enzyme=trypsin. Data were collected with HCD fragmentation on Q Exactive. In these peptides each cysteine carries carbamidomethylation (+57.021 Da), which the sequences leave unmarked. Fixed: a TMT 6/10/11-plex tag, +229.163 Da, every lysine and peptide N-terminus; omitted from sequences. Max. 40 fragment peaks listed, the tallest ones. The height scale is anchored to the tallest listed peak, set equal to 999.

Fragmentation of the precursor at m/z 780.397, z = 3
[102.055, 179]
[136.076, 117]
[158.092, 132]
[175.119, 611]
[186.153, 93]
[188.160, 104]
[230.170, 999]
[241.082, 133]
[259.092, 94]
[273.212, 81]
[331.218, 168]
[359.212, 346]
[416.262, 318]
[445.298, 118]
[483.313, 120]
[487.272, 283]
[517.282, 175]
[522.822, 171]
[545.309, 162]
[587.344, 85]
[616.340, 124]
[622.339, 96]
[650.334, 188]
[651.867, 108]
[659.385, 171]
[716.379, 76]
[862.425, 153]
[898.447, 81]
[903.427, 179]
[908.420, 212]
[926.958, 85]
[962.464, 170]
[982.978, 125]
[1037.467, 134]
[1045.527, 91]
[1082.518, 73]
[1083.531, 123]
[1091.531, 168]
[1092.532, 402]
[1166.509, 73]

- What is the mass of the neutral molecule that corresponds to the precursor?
  The value is 2338.169 Da, the product of (m/z − 1.00728) and 3.

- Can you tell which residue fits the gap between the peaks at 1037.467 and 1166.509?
  The gap amounts to 129.042; the matching residue is glutamine (Q) with deamidation at residue mass 129.043.

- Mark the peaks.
  - 175.12: y1
- 416.26: y3
- 545.31: y4
- 616.34: y5
- 522.82: y7^2
- 587.34: y8^2
- 651.87: y9^2
- 716.38: y10^2
- 926.96: y13^2
- 359.21: b1
- 487.27: b2
- 650.33: b3
- 908.42: b5
- 1037.47: b6
- 1166.51: b7
- 862.43: b10^2
- 962.46: b12^2
- 158.09: y1-17
- 331.22: a1
- 622.34: a3
- 241.08: EE-18 internal
- 259.09: EE internal
- 102.06: imm(E)
- 136.08: imm(Y)
- 230.17: whole tag

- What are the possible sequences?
  EQYEEEQ(+0.98)EAKAELQR
Est. probability: 0.99

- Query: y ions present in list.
  y1, y3, y4, y5, y7, y8, y9, y10 and y13.

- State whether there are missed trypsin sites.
  1 altogether: after K10.

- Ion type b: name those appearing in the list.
  b1, b2, b3, b5, b6, b7, b10 and b12.

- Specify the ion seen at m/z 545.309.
  m/z 545.309, ion y4, the last 4 residues (ELQR), charge 1+.